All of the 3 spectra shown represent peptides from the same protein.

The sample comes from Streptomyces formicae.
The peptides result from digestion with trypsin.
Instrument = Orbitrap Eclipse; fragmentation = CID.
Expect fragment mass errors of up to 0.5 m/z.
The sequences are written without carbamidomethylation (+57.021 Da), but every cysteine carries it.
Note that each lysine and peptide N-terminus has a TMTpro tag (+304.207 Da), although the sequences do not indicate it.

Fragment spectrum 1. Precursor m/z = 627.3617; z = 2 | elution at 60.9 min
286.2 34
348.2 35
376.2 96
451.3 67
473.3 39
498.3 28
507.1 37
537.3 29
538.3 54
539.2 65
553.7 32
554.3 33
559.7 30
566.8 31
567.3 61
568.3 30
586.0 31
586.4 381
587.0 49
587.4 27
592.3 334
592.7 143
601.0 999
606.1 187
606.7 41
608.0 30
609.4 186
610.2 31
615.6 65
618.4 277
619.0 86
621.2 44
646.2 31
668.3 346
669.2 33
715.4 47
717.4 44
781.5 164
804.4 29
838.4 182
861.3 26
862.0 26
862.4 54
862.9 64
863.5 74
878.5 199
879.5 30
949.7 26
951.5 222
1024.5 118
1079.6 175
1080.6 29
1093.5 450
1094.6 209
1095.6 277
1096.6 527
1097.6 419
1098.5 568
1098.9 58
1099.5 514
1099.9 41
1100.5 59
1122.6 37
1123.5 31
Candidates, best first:
* AYELGLQR: high
Fragment assignments: 286.2: y2-17 | 348.2: a1 | 376.2: b1 | 473.3: y4 | 539.2: b2 | 586.4: y5 | 618.4: parent-18^2 | 668.3: b3 | 669.2: b3+i | 715.4: y6 | 781.5: b4 | 838.4: b5 | 878.5: y7 | 879.5: y7+i | 951.5: b6 | 1079.6: b7 | 1080.6: b7+i

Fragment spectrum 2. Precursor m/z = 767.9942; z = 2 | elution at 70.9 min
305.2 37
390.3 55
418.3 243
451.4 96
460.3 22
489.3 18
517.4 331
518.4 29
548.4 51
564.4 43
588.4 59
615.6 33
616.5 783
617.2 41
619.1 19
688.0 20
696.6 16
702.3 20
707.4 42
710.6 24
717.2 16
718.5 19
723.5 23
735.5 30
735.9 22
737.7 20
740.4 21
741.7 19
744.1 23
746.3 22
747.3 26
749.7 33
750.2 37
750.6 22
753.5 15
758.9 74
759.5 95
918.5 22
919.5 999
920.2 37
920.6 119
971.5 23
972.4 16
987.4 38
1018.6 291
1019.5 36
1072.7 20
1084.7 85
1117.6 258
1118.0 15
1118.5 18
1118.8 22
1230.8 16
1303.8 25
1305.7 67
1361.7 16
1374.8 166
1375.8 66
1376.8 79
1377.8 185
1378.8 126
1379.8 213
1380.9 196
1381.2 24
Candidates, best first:
* LVVPSGNLK: high
Fragment assignments: 390.3: a1 | 418.3: b1 | 451.4: y1 | 460.3: y6^2 | 517.4: b2 | 518.4: b2+i | 564.4: y2 | 588.4: a3 | 616.5: b3 | 735.5: y4 | 919.5: y6 | 971.5: b7 | 972.4: b7+i | 1018.6: y7 | 1019.5: y7+i | 1084.7: b8 | 1117.6: y8

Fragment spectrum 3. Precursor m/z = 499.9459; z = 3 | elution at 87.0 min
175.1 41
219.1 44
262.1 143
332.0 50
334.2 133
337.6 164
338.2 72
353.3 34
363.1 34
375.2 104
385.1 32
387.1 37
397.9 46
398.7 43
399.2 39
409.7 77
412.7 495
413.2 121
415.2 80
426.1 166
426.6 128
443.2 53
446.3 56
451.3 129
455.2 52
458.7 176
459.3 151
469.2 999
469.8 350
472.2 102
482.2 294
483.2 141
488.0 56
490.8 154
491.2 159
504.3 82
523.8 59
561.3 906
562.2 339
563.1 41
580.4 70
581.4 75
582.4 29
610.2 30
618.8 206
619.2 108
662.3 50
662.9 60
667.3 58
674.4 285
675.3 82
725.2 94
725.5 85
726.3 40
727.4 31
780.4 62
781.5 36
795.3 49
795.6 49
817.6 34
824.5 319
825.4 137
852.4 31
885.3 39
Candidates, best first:
* GFTDVIGELSR: high
Fragment assignments: 175.1: y1 | 262.1: y2 | 334.2: a1 | 337.6: y6^2 | 375.2: y3 | 412.7: b5^2 | 469.2: b6^2 | 491.2: b2-18 | 504.3: y4 | 561.3: y5 | 562.2: y5+i | 618.8: b9^2 | 662.3: b10^2 | 674.4: y6 | 675.3: y6+i | 725.5: b4 | 824.5: b5 | 825.4: b5+i

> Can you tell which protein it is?
Xaa-Pro aminopeptidase (KY5_7929, A0A291QN39).

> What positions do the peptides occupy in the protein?
LVVPSGNLK (58-66), GFTDVIGELSR (220-230), AYELGLQR (366-373).

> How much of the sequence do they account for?
6%, that is 28 of 470 residues.